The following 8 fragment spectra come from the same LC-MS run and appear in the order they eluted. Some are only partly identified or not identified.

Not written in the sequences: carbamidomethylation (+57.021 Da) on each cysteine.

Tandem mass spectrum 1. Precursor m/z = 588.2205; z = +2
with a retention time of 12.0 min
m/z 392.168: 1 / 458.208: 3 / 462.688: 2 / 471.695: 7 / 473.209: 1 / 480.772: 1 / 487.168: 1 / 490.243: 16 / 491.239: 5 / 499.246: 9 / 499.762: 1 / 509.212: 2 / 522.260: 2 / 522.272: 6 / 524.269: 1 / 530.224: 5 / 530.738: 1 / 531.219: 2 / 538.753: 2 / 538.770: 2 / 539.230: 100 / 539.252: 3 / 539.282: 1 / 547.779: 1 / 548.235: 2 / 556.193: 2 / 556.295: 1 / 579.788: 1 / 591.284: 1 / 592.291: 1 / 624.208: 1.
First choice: Y[Phospho]SRS[Phospho]PYSR - moderate, 65%; else YS[Phospho]RS[Phospho]PYSR - very low, 20%; else other - very low, 15%
Peak assignments under the best match: 539.230 = parent-H3PO4^2, 522.272 = y4, 556.193 = b4-H3PO4, 487.168 = b3, 591.284 = y5-H3PO4

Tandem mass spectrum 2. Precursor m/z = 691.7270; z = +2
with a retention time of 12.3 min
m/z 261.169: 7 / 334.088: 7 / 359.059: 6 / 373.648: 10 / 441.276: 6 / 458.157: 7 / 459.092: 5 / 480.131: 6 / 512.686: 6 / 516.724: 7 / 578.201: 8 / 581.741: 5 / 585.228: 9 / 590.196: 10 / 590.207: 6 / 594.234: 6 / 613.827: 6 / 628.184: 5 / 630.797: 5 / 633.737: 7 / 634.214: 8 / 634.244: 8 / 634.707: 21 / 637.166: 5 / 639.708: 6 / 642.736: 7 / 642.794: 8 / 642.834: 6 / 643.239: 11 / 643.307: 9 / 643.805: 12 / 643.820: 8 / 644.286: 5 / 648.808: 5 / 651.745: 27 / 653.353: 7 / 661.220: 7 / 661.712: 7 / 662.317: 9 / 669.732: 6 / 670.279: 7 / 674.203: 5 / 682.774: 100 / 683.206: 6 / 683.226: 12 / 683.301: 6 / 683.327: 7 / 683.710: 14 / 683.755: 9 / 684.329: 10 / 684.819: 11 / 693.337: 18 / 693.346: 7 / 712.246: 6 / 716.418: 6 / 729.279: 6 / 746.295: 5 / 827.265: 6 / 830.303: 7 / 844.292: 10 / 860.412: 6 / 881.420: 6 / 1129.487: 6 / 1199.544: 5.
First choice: DY[Phospho]YDRGY[Phospho]DR - moderate, 80%; else DYY[Phospho]DRGY[Phospho]DR - very low, 5%
Peak assignments under the best match: 373.648 = y5^2, 590.196 = y4, 844.292 = y6-NH3, 634.214 = y8^2, 642.736 = parent-H3PO4^2, 359.059 = b2, 683.206 = parent-NH3^2, 729.279 = y5-NH3, 746.295 = y5, 637.166 = b4

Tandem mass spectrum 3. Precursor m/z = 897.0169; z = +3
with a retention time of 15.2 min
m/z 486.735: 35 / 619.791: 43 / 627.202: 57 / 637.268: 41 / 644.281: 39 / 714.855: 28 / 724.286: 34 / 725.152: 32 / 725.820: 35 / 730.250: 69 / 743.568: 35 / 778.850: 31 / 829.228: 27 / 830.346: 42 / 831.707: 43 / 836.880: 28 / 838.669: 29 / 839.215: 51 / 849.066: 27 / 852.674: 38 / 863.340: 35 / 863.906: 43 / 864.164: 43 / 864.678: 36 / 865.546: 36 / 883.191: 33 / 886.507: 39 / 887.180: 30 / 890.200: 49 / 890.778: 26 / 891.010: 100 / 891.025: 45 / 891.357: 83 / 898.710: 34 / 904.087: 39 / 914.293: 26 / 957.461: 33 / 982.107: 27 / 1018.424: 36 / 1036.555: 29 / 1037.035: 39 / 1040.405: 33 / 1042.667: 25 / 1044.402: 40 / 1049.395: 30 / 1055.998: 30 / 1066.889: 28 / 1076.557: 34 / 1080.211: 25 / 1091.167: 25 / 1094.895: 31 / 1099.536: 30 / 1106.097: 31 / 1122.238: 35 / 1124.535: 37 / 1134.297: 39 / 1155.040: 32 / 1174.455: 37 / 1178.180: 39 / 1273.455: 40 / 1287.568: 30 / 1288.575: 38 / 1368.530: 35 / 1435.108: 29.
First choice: ESDHSRSS[Phospho]S[Phospho]PTAGPSTEGAEGPEEK - very low, 10%; else ES[Phospho]DHSRSSS[Phospho]PTAGPSTEGAEGPEEK - very low, 10%; else ESDHS[Phospho]RSSS[Phospho]PTAGPSTEGAEGPEEK - very low, 10%; else ESDHSRS[Phospho]SS[Phospho]PTAGPSTEGAEGPEEK - very low, 10%; else other - low, 60%
Peak assignments under the best match: 891.010 = parent-H2O^3, 730.250 = b13^2, 644.281 = y13^2, 1288.575 = y13 M+1, 1018.424 = y20-H3PO4^2, 778.850 = y16^2, 1287.568 = y13

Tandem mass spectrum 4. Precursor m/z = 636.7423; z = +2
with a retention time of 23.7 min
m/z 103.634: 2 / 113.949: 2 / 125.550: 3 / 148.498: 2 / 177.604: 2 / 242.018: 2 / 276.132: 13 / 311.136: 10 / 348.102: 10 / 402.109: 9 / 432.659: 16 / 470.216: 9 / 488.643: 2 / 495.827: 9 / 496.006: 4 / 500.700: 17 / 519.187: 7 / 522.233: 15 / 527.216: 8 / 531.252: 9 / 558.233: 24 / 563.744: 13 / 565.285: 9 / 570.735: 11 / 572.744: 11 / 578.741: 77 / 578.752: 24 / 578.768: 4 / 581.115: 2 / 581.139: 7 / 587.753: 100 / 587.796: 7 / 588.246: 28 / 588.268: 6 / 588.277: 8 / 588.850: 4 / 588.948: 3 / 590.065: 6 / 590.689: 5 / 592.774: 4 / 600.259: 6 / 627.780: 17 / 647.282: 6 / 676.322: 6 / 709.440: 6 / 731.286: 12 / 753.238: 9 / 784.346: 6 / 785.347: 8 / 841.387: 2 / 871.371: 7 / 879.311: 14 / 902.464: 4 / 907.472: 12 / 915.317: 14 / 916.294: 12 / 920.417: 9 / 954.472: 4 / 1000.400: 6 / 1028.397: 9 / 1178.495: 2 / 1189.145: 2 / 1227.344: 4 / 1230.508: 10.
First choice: S[Phospho]SFSHY[Phospho]SGLK - high, 85%; else SS[Phospho]FSHY[Phospho]SGLK - very low, 5%; else S[Phospho]SFSHYS[Phospho]GLK - very low, 5%
Peak assignments under the best match: 587.753 = parent-H3PO4^2, 915.317 = b8-H3PO4, 1028.397 = b9-H3PO4, 402.109 = b3, 871.371 = y7, 784.346 = y6, 647.282 = y5

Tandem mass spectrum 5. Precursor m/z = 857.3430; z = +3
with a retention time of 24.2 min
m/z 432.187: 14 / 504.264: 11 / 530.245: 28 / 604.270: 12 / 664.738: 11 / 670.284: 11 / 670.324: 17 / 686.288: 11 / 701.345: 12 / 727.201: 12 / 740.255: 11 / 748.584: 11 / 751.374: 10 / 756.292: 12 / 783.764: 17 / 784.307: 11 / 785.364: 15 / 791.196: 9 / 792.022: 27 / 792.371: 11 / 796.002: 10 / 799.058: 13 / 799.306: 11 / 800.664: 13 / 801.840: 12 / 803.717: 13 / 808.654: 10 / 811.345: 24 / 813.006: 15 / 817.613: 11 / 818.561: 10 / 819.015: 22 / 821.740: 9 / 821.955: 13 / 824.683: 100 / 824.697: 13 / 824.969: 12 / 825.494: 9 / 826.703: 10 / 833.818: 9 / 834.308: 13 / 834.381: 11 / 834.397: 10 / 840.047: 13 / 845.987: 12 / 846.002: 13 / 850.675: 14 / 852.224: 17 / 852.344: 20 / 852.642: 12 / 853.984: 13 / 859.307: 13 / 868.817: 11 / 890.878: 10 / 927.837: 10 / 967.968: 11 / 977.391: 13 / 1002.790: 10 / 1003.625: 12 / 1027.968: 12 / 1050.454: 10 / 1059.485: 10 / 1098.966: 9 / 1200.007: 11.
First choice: S[Phospho]SESS[Phospho]PNHSLHNEVADDSQLEK - very low, 15%; else SSES[Phospho]S[Phospho]PNHSLHNEVADDSQLEK - very low, 15%; else SS[Phospho]ESS[Phospho]PNHSLHNEVADDSQLEK - very low, 10%; else S[Phospho]SESSPNHS[Phospho]LHNEVADDSQLEK - very low, 5%; else other - low, 55%
Peak assignments under the best match: 824.683 = parent-H3PO4^3, 783.764 = b13^2, 701.345 = y6-H2O, 834.381 = y7, 784.307 = b14-H3PO4^2, 868.817 = b15^2, 1050.454 = y18^2, 1098.966 = b20-H3PO4^2

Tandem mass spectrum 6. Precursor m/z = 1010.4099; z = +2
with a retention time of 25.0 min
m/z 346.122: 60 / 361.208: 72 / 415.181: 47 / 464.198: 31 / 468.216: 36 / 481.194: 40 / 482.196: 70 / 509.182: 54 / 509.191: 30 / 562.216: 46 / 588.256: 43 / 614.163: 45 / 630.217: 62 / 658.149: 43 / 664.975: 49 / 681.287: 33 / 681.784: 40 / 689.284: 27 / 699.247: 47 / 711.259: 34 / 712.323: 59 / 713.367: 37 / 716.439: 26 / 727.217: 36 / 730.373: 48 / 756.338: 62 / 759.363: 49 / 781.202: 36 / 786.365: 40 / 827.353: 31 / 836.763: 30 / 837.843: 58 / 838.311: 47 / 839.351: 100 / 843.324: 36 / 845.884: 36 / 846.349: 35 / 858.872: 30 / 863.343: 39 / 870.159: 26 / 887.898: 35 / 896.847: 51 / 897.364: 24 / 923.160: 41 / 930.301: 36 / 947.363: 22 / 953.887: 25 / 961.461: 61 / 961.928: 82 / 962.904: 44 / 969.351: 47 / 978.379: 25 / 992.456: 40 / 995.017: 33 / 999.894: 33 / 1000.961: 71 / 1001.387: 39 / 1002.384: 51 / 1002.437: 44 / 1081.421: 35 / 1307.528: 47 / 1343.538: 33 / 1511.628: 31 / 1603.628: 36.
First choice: ETDYPAGEDLS[Phospho]ESGQVDK - low, 55%; else ETDYPAGEDLSES[Phospho]GQVDK - very low, 35%
Peak assignments under the best match: 361.208 = y3, 346.122 = b3, 837.843 = y15^2, 481.194 = a4, 863.343 = b8, 1001.387 = parent-H2O^2, 1343.538 = y12, 1511.628 = y14, 509.191 = b4, 978.379 = b9

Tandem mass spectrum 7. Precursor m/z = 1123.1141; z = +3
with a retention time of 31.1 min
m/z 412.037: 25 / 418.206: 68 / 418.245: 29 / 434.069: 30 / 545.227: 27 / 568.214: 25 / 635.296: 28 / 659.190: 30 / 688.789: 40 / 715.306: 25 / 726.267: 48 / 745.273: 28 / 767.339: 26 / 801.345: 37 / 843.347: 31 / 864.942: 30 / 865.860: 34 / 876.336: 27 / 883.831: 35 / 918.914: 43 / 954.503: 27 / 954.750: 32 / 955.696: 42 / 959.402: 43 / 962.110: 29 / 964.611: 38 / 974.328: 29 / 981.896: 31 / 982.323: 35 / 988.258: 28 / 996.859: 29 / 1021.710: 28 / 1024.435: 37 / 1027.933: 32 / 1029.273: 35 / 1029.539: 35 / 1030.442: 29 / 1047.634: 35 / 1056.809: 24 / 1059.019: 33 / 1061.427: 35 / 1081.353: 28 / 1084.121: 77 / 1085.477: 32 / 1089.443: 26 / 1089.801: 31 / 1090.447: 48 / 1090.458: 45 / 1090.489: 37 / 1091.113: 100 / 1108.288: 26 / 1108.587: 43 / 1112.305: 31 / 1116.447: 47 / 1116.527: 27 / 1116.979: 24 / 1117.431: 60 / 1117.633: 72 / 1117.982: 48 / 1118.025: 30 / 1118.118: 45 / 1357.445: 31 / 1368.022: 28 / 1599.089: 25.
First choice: TPDLSNQNSSDQANEEWET[Phospho]ASESSDFNER - very low, 20%; else TPDLSNQNSSDQANEEWETASES[Phospho]SDFNER - very low, 15%; else TPDLSNQNSSDQANEEWETAS[Phospho]ESSDFNER - very low, 15%; else other - low, 50%
Peak assignments under the best match: 418.206 = y3, 1117.431 = parent-NH3^3, 1090.447 = parent-H3PO4^3, 726.267 = y12^2, 883.831 = y14^2, 996.859 = y16-NH3^2, 767.339 = y6

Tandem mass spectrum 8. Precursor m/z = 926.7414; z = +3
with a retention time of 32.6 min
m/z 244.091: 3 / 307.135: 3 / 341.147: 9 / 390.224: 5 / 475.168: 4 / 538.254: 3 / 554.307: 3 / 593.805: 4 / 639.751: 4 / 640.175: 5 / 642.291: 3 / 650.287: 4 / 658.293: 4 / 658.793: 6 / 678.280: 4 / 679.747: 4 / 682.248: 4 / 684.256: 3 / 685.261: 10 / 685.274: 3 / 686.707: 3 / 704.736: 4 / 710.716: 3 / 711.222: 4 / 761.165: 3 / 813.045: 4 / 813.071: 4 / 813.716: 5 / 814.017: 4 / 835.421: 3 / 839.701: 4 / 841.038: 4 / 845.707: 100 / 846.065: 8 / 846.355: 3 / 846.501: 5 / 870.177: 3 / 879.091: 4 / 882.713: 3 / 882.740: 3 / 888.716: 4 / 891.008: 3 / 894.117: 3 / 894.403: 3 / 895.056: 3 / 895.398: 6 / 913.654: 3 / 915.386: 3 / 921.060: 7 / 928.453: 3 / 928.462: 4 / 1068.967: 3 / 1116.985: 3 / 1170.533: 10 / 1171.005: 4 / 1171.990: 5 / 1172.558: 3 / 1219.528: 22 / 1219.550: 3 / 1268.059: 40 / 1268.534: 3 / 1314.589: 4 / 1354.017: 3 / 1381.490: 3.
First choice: DQPPFGDSDDSVEADKSS[Phospho]PGIHLER - low, 60%; else DQPPFGDSDDSVEADKS[Phospho]SPGIHLER - very low, 20%; else other - very low, 20%
Peak assignments under the best match: 845.707 = y23^3, 1268.059 = y23^2, 1219.528 = y22^2, 1170.533 = y22-H3PO4^2, 341.147 = b3, 921.060 = parent-NH3^3, 1171.005 = y21^2, 554.307 = y4, 1068.967 = y19^2, 538.254 = y9^2, 244.091 = b2, 642.291 = b6

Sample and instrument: Sampled organism(s): Homo sapiens. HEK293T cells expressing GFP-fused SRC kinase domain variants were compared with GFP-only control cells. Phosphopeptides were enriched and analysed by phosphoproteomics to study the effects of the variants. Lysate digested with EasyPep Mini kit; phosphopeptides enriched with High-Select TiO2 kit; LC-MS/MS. Conditions of this sample: strain: HEK293T; material: cell lysate; extract: TiO2 phosphopeptide enrichment. The sample was digested using trypsin.